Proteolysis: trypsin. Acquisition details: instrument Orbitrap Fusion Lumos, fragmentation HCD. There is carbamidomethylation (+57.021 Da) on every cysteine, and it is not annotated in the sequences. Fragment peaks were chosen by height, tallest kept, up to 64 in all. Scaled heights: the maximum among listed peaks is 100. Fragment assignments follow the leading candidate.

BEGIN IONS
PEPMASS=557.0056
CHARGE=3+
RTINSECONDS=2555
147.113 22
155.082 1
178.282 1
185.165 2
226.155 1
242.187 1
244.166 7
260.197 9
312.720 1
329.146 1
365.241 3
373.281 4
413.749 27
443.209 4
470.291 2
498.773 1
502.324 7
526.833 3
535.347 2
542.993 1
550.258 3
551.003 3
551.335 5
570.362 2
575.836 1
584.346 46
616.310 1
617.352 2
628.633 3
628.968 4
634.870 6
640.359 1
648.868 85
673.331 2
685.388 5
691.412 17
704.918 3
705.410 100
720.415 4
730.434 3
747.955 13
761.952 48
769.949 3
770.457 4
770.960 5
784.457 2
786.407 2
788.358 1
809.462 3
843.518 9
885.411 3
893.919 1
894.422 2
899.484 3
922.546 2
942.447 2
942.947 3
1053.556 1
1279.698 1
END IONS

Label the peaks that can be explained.
147.113 y1
260.197 y2
373.281 y3
502.324 y4
617.352 y5
730.434 y6
843.518 y7
312.720 b5++
413.749 b7++
470.291 b8++
526.833 b9++
584.346 b10++
648.868 b11++
705.410 b12++
761.952 b13++
242.187 y2-H2O
720.415 y12-NH3++
769.949 y13-NH3++
226.155 b4-NH3++
809.462 b7-NH3
922.546 b8-NH3
575.836 b10-NH3++
1279.698 b11-NH3
640.359 b11-NH3++
185.165 a2
551.003 precursor-H2O+++
551.335 precursor-NH3+++
770.457 y13-NH3++ iso1
770.960 y13-NH3++ iso2

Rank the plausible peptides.
IVRVRSDLLDELIK (high, 99%)

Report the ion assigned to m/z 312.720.
The peak at m/z 312.720 is the ion b5++, which here means the first 5 residues (IVRVR), charge 2+.

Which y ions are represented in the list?
y1, y2, y3, y4, y5, y6 and y7.